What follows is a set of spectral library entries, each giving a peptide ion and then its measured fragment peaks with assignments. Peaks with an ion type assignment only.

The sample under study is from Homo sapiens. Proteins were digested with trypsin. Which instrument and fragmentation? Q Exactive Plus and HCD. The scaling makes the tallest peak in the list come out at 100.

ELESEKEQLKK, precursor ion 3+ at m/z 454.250
1. 129.103:100 (y1-18)
2. 130.087:18 (y1-17)
3. 147.113:24 (y1)
4. 215.139:13 (a2)
5. 225.122:5 (b2-18)
6. 275.208:5 (y2)
7. 448.244:4 (precursor-18^3+)
8. 495.285:10 (y8^2+)
9. 550.803:8 (y9-18^2+)
10. 645.397:5 (y5)
11. 773.487:2 (y6)
ID confidence: almost certain, 99%

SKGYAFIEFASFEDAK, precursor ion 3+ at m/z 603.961
1. 120.081:100 (imm. F)
2. 129.103:46 (y1-18)
3. 130.087:18 (y1-17)
4. 136.076:28 (imm. Y)
5. 147.113:26 (y1)
6. 198.123:8 (b2-18)
7. 199.108:6 (b2-17)
8. 200.140:8 (y2-18)
9. 201.124:17 (y2-17)
10. 218.150:19 (y2)
11. 255.146:6 (b3-18)
12. 292.130:7 (GYA internal)
13. 333.176:8 (y3)
14. 444.214:6 (y4-18)
15. 609.287:8 (y5)
16. 654.325:12 (b6)
17. 696.319:14 (y6)
18. 767.356:10 (y7)
19. 896.452:5 (b8)
20. 914.430:6 (y8)
ID confidence: almost certain, 99%

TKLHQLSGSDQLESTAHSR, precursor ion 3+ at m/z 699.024
1. 175.119:41 (y1)
2. 214.155:7 (QL-28 internal)
3. 230.150:13 (b2)
4. 242.150:6 (QL internal)
5. 244.092:8 (DQ internal)
6. 251.151:11 (LH internal)
7. 262.151:20 (y2)
8. 266.125:8 (HQ internal)
9. 325.224:8 (b3-18)
10. 329.667:11 (y6^2+)
11. 343.236:8 (b3)
12. 379.208:8 (LHQ internal)
13. 385.184:10 (y7-18^2+)
14. 399.211:25 (y3)
15. 450.730:6 (y8^2+)
16. 470.248:27 (y4)
17. 480.294:14 (b4)
18. 506.250:10 (y9-17^2+)
19. 534.279:23 (b10^2+)
20. 571.299:27 (y5)
21. 589.303:6 (b11-18^2+)
22. 589.797:10 (b11-17^2+)
23. 598.308:33 (b11^2+)
24. 608.355:8 (b5)
25. 654.851:7 (b12^2+)
26. 658.328:96 (y6)
27. 721.436:12 (b6)
28. 769.360:17 (y7-18)
29. 787.370:100 (y7)
30. 876.915:7 (y16^2+)
31. 900.453:36 (y8)
32. 1011.486:8 (y9-17)
33. 1028.513:7 (y9)
34. 1067.547:17 (b10)
35. 1178.585:7 (b11-17)
36. 1195.602:22 (b11)
ID confidence: almost certain, 98%